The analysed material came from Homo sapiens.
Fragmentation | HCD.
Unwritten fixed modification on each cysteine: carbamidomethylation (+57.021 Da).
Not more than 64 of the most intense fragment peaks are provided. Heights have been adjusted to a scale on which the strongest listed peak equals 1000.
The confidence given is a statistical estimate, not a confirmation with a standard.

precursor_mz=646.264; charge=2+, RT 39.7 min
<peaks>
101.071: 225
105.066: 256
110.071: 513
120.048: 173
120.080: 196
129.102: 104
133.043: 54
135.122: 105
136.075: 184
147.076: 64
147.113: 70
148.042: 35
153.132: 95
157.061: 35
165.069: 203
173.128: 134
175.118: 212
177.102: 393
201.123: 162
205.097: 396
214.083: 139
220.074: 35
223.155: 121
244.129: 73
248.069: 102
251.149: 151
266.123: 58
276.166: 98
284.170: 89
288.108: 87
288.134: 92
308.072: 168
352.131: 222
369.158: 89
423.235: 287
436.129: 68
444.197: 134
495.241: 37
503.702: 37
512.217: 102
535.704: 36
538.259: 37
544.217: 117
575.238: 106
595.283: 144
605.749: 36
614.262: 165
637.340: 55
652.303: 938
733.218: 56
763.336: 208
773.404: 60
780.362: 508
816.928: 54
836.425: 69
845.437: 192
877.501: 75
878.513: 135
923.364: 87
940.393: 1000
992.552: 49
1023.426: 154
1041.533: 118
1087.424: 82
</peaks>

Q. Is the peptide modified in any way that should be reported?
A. Yes, namely oxidation on M3.

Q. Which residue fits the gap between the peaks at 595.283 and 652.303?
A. It works out to 57.020, which fits glycine (G) (residue mass 57.021).

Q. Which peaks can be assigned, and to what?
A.
175.118  y1+ +R
276.166  y2+ +T
423.235  y3+ +F
538.259  y4+ +D
595.283  y5+ +G
652.303  y6+ +G
780.362  y7+ +Q
940.393  y8+ +C
1087.424  y9+ +M[+15.9949]
544.217  y9++
205.097  b2+ +GF
352.131  b3+ +M[+15.9949]
763.336  y7-NH3+
923.364  y8-NH3+
1023.426  y9-CH4SO+
512.217  y9-CH4SO++
535.704  y9-NH3++
288.134  b3-CH4SO+
177.102  a2+
614.262  precursor-CH4SO++
308.072  int M[+15.9949]C
436.129  int M[+15.9949]CQ
101.071  Imm-Q
120.080  Imm-F
133.043  Imm-C(cam)

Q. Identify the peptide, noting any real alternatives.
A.
1) GFM[+15.9949]CQGGDFTR (confident)